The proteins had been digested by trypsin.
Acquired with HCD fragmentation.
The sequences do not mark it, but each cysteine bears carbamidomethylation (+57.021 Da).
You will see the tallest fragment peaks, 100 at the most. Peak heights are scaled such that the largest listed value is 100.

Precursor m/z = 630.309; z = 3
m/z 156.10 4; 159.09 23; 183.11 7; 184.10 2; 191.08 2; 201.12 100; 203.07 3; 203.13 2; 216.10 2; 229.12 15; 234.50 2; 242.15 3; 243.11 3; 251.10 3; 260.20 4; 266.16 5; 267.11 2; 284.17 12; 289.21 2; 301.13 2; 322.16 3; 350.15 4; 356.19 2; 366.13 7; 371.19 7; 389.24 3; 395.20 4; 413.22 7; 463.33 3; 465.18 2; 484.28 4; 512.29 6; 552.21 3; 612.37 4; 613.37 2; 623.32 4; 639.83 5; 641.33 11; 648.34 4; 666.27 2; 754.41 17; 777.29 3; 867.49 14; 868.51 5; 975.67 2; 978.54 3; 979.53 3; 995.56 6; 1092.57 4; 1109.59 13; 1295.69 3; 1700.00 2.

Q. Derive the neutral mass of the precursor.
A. Taking the proton mass 1.00728 off the m/z and then multiplying by 3 gives 1887.905 Da.

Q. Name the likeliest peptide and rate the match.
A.
* DLSDYWNQLLEVEHK (confidence 0.99)

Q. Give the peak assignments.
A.
159.09: imm W
201.12: a2
203.07: int. SD
229.12: b2
242.15: int. QL
243.11: int. NQ
266.16: y2-H2O
267.11: int. EH
284.17: y2
322.16: int. YW-CO
350.15: int. YW
356.19: int. NQL
366.13: int. SDY
395.20: y3-H2O
413.22: y3
465.18: int. DYW
484.28: int. QLLE
512.29: y4
552.21: int. SDYW
623.32: y5-H2O
639.83: y10-NH3++
641.33: y5
648.34: y10++
754.41: y6
867.49: y7
978.54: y8-NH3
979.53: y8-NH3 iso1
995.56: y8
1092.57: y9-NH3
1109.59: y9
1295.69: y10